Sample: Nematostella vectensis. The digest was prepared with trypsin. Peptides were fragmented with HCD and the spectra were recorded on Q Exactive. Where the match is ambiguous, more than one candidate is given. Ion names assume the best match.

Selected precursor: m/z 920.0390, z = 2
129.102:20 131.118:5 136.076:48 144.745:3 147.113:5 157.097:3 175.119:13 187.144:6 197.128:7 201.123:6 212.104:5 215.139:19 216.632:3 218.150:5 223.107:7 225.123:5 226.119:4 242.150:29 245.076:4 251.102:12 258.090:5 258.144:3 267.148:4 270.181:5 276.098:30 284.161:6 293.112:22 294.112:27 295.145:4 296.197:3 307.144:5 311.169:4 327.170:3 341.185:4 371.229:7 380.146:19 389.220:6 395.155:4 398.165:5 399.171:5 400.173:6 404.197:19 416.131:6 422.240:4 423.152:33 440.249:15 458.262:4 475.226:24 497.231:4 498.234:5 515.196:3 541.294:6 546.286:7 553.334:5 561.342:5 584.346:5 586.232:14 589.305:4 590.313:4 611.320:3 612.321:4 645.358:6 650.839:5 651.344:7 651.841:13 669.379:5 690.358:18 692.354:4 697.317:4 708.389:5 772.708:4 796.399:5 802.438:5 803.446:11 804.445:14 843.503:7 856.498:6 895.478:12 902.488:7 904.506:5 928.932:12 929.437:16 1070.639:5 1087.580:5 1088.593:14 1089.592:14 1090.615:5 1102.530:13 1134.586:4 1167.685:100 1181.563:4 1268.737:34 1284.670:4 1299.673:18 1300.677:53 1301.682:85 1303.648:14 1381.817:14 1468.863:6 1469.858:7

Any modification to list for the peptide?
Nope.

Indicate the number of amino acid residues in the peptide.
Residues: 17.

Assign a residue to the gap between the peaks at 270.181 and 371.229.
The separation is 101.048, consistent with threonine (T) at residue mass 101.048.

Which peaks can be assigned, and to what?
mz,ion
175.119,y1+
843.503,y7+
1070.639,y9+
1167.685,y10+
584.346,y10++
1268.737,y11+
1381.817,y12+
1468.863,y13+
157.097,b2+
270.181,b3+
371.229,b4+
458.262,b5+
440.249,b5-H2O+
553.334,b6-H2O+
129.102,a2+
1469.858,y13+ M+1

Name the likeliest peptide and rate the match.
#1 GVITSLTPQVLNTVLQR, 99%

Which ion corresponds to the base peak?
The ion y10+ accounts for m/z 1167.685: the last 10 residues (PQVLNTVLQR), charge 1+.

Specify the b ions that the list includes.
b2, b3, b4 and b5.